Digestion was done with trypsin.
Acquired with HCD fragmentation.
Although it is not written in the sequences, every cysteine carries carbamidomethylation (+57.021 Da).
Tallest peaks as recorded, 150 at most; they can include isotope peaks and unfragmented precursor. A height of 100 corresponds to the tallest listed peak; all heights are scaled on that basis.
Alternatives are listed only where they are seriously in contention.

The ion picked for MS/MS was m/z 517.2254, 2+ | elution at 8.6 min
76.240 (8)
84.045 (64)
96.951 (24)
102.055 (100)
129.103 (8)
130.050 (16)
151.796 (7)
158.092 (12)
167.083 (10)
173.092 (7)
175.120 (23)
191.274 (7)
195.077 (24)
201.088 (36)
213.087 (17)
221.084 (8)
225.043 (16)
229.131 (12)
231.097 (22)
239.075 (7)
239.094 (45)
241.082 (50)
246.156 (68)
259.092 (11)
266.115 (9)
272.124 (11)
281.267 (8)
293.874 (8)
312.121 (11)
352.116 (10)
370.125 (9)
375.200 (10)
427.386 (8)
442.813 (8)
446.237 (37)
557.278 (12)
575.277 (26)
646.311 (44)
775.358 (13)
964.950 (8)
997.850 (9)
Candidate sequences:
#1 EEEAEAEAR (0.99)
Modified residues: none | Elemental formula: C40H64N12O20 | Backbone bonds with an ion: 7 of 8 | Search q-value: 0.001
Marked peaks: a1 at 102.06, y2 at 246.16, imm(E-H2O) at 84.05, b2-H2O at 241.08, y6 at 646.31, y4 at 446.24, internal-EA at 201.09, y5 at 575.28, y1 at 175.12, a2 at 231.10, y7 at 775.36, y2-NH3 at 229.13, y1-NH3 at 158.09, b2 at 259.09, internal-AEA at 272.12, y3 at 375.20, b3-H2O at 370.13, internal-EA-CO at 173.09